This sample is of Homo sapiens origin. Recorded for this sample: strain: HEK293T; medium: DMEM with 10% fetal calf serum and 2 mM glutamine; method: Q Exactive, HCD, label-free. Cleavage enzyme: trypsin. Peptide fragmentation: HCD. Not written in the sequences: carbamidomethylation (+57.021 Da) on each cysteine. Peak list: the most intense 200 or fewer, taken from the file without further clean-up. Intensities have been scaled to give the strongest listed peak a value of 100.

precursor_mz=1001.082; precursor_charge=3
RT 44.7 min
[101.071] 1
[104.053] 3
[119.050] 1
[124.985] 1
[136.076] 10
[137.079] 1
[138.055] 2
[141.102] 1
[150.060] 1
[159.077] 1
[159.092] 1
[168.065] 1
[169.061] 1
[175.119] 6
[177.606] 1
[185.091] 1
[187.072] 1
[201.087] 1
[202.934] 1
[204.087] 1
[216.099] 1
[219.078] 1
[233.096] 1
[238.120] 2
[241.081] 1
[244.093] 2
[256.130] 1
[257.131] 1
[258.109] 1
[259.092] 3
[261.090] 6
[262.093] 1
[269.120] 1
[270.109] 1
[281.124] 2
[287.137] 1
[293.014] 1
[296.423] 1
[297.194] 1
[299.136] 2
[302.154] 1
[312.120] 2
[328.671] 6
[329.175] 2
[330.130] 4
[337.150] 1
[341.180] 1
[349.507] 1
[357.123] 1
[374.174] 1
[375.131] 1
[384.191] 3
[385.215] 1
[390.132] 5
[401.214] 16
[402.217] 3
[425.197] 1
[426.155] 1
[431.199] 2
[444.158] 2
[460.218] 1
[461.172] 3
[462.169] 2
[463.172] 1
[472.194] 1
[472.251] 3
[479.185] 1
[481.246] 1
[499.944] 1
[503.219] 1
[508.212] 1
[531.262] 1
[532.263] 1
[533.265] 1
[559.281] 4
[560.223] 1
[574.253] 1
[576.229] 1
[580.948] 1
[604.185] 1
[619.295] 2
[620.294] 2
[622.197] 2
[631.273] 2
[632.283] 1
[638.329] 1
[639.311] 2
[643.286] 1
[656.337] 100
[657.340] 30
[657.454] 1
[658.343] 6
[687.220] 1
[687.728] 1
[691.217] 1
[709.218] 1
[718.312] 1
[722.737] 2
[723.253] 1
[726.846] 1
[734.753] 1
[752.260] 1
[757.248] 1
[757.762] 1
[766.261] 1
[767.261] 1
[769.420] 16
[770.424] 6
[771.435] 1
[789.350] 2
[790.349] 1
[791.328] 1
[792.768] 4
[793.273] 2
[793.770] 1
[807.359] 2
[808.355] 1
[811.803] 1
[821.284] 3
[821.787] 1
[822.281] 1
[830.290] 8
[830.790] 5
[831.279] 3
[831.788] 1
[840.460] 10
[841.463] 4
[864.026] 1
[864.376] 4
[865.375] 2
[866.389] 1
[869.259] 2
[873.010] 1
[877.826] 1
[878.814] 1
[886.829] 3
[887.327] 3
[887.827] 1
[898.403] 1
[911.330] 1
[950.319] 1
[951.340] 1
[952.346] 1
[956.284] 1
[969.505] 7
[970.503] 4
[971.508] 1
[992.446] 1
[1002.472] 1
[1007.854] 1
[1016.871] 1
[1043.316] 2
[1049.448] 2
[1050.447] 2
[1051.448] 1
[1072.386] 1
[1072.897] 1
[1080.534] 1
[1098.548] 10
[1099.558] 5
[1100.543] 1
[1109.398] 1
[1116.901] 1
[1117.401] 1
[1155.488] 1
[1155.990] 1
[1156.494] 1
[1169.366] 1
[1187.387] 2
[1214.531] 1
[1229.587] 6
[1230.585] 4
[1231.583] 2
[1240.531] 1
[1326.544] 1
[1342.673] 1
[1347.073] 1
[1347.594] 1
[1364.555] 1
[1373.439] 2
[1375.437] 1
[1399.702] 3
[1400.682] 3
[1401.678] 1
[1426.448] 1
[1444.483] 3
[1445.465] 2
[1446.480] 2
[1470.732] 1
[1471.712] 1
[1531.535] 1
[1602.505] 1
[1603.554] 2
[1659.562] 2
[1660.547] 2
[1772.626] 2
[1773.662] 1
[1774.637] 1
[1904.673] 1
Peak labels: y6+ (656.337); y6+ isotope (657.340); y3+ (401.214); y7+ (769.420); y8+ (840.460); y10+ (1098.548); y9+ (969.505); y11+ (1229.587); y6+ 2nd isotope (658.343); y6++ (328.671); y1+ (175.119); internal ME (261.090); y7+ isotope (770.424); y10+ isotope (1099.558); internal MEE (390.132); y11+ isotope (1230.585); y8+ isotope (841.463); internal EEA (330.130); y9+ isotope (970.503); y5+ (559.281); y13+ (1399.702); y4+ (472.251); internal EE (259.092); internal MEEA (461.172); b15+ (1444.483); y3+ isotope (402.217); y3-NH3+ (384.191); M immonium (104.053); b18+ (1659.562); b8+ (869.259); b5+ (462.169); y11+ 2nd isotope (1231.583); b14+ (1373.439); y6++ isotope (329.175); b5-H2O+ (444.158); internal EEA-H2O (312.120); b3+ (244.093); y6-NH3+ (639.311); b19+ (1772.626); b6+ (622.197); b10+ (1043.316); b12+ (1187.387); internal PSA-H2O (238.120); internal GLME (431.199); b4+ (375.131); b16+ (1531.535); internal EA (201.087); b9+ (956.284); internal LMEE (503.219); y10-H2O+ (1080.534); internal PSA (256.130); y14+ (1470.732); b7-H2O+ (691.217); internal EE-H2O (241.081); y6-H2O+ (638.329); b12-H2O+ (1169.366); internal GLM (302.154); b6-H2O+ (604.185); a2+ (159.077); y9+ 2nd isotope (971.508); y2-NH3+ (287.137); b2+ (187.072); y12+ (1342.673); internal ME isotope (262.093); b15-H2O+ (1426.448); internal GEA (258.109); y7++ (385.215); b7+ (709.218); internal LME (374.174); a3+ (216.099); internal ME-CO (233.096); b4-H2O+ (357.123); b5+ isotope (463.172); b2-H2O+ (169.061); internal PS (185.091); internal MS (219.078)
Putative peptide: EGGMSCSCSSGSGEASAGLMEEALPSAPER - 99%
Mods: only the fixed ones
Monoisotopic mass: 3000.2205 Da
Protein match: Prolyl hydroxylase EGLN2 (EGLN2, Q96KS0)
Taxon: Homo sapiens
Stretches of unproven order: E1-G2, G11-S12, G13-E14, P28-E29